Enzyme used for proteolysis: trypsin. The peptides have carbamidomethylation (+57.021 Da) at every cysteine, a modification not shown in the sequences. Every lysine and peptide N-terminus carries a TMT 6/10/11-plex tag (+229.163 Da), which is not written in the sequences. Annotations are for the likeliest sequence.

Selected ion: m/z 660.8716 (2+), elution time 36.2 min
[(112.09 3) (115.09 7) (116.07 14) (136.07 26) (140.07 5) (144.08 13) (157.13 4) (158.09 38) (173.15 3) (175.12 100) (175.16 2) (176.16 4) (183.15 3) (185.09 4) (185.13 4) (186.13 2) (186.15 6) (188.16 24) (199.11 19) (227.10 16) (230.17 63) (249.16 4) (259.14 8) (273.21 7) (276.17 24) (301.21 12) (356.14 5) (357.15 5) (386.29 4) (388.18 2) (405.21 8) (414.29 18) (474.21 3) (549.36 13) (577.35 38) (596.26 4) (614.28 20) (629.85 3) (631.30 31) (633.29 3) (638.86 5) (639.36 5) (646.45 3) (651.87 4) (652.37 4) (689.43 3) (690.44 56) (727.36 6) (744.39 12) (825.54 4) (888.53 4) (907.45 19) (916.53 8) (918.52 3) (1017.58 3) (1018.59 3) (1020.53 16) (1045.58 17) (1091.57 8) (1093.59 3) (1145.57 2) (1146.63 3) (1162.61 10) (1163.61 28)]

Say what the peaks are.
175.12 y1; 276.17 y2; 405.21 y3; 631.30 y5; 744.39 y6; 907.45 y7; 1020.53 y8; 301.21 b1; 414.29 b2; 577.35 b3; 690.44 b4; 916.53 b6; 1045.58 b7; 1146.63 b8; 158.09 y1-NH3; 259.14 y2-NH3; 388.18 y3-NH3; 614.28 y5-NH3; 727.36 y6-NH3; 273.21 a1; 386.29 a2; 549.36 a3; 888.53 a6; 1017.58 a7; 651.87 precursor-H2O++; 199.11 internal PE-CO; 227.10 internal PE; 356.14 internal PEE; 112.09 imm. R-NH3; 136.07 imm. Y; 230.17 whole tag; 652.37 precursor-H2O++ iso1; 1018.59 a7 iso1

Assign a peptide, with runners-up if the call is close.
ALYLPEETR
How sure: 99%
Other contenders: n/a

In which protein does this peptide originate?
Molybdate-anion transporter (HaLaN_18498, A0A699ZS48, Haematococcus lacustris), residues 224 to 232 (not unique: other genes encoding it, 1).

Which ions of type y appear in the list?
y1, y2, y3, y5, y6, y7 and y8.

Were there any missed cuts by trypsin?
None were missed.